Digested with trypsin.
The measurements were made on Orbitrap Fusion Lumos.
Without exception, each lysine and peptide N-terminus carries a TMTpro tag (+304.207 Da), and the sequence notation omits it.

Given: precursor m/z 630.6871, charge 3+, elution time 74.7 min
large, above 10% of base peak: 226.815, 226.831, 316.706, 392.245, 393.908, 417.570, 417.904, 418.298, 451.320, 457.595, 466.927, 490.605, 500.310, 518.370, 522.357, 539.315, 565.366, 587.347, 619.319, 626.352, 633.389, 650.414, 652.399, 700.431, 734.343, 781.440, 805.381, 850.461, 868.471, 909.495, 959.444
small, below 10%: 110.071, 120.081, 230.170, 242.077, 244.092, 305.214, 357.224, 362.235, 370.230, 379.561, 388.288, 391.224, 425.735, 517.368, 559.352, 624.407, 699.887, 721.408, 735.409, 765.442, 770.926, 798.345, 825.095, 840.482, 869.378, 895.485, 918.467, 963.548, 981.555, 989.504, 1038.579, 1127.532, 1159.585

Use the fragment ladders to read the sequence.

For the precursor at m/z 630.6871 in charge state 3+, the neutral mass is 1889.039 Da.

Here is the y series, read from the C-terminus and starting from water plus a proton (19.018):
y1 451.320: +432.302 = K(+304.21)
y2 522.357: +71.037 = A
y3 650.414: +128.057 = Q
y4 765.442: +115.028 = D
y6 909.495: +144.053 = maybe G + S; order not shown
Last y ion to whole peptide (MH+): 980.55 = a gap of unknown composition

Reading the b ions from the N-terminus, with a proton (1.007) as the start:
b1 392.245: +391.238 = S with the terminal +304.21
b2 539.315: +147.070 = F
b3 652.399: +113.084 = L/I
b4 781.440: +129.041 = E
b5 868.471: +87.031 = S
b6 981.555: +113.084 = L/I
b7 1038.579: +57.024 = G

Between the cleavages of b 1038.579 and y 765.442, by the precursor mass: 87.03 = S

matched_peptide = SFLESLGSDQAK; calculated_mass = 1889.039 Da. Telling L from I takes more than these masses.

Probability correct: 99%
Peak annotations: 120.081 [immonium F]; 244.092 [int. DQ]; 305.214 [whole tag]; 392.245 [b(1)]; 451.320 [y(1)]; 522.357 [y(2)]; 539.315 [b(2)]; 624.407 [a(3)]; 633.389 [y(3)-NH3]; 650.414 [y(3)]; 652.399 [b(3)]; 765.442 [y(4)]; 781.440 [b(4)]; 840.482 [a(5)]; 850.461 [b(5)-H2O]; 868.471 [b(5)]; 909.495 [y(6)]; 963.548 [b(6)-H2O]; 981.555 [b(6)]; 1038.579 [b(7)]